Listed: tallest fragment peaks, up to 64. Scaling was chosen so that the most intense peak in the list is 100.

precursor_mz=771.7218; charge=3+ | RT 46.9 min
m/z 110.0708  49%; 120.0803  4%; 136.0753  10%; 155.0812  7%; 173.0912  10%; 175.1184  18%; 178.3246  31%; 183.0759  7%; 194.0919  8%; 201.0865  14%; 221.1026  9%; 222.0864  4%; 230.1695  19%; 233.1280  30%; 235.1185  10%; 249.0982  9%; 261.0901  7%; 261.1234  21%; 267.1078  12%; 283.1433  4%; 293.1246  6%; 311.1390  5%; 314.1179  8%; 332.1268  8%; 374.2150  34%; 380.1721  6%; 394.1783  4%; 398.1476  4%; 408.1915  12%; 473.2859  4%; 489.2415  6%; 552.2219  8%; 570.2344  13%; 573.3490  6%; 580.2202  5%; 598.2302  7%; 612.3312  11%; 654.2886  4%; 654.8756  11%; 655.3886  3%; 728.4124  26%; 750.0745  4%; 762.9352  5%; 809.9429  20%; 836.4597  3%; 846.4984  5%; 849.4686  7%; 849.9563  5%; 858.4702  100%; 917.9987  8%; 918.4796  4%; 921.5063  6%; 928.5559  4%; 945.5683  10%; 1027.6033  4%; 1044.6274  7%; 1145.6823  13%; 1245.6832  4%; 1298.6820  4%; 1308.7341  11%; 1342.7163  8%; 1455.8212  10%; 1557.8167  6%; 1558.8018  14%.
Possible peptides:
* EAMEHPYFYTVVK[+229.1629]DQAR (secure)
Calculated mass: 2312.1462 Da
Precursor mass error: -1.2 ppm
Matched intensity: 78%
Bond coverage: 13 of 16
Ion assignments: 858.4702 is y12^2, 110.0708 is immonium H, 374.2150 is y3, 233.1280 is internal-PY-28, 728.4124 is y10^2, 261.1234 is internal-PY, 809.9429 is y11^2, 230.1695 is tag ion, 175.1184 is y1, 201.0865 is b2, 1145.6823 is y8, 570.2344 is a5, 408.1915 is internal-PYF, 267.1078 is internal-EH, 1308.7341 is y9, 654.8756 is y9^2, 173.0912 is a2, 945.5683 is y6, 235.1185 is internal-HP, 136.0753 is immonium Y, 1455.8212 is y10, 249.0982 is internal-EH-18, 314.1179 is b3-18, 917.9987 is y13-18^2, 332.1268 is b3, 1044.6274 is y7, 261.0901 is internal-ME, 598.2302 is b5, 183.0759 is b2-18, 849.4686 is y12-18^2, 489.2415 is y4, 573.3490 is y8^2, 849.9563 is y12-17^2, 580.2202 is b5-18, 311.1390 is internal-YF, 846.4984 is y5, 918.4796 is y13-17^2, 398.1476 is internal-MEH, 1027.6033 is y7-17, 120.0803 is immonium F, 473.2859 is y6^2, 283.1433 is internal-YF-28

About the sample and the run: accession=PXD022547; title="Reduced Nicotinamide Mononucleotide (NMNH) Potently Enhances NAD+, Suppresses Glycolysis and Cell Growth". The sample analysed here came from Homo sapiens. Cleavage enzyme: trypsin. Tandem mass spectra were obtained on Orbitrap Fusion Lumos by means of HCD fragmentation.